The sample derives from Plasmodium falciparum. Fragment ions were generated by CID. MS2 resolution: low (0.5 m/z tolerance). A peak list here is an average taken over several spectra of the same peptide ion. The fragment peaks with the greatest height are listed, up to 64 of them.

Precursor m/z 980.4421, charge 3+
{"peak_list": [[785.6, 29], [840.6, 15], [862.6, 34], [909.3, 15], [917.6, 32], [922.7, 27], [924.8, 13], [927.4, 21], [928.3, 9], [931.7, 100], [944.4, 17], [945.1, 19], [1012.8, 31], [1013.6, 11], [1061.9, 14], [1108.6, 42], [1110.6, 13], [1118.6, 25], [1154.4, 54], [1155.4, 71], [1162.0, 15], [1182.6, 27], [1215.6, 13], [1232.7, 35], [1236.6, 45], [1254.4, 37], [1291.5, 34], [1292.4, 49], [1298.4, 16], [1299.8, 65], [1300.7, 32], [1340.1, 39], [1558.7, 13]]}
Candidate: INS(ph)NHS(ph)NNIVLNDLNNSMNSLNIPK
Assignment confidence: 45%
Next best: INS(ph)NHSNNIVLNDLNNS(ph)MNSLNIPK - 20%; INSNHS(ph)NNIVLNDLNNS(ph)MNSLNIPK - 15%; INS(ph)NHSNNIVLNDLNNSMNS(ph)LNIPK - 5%; another sequence or form - 15%
Peak assignments (top candidate): y7 785.6; b7 927.4; b9 1154.4; b17^2 1012.8; b22^2 1292.4; b7-H2O 909.3; b10-H3PO4 1155.4; b23-H3PO4^2 1299.8; b7 isotope 928.3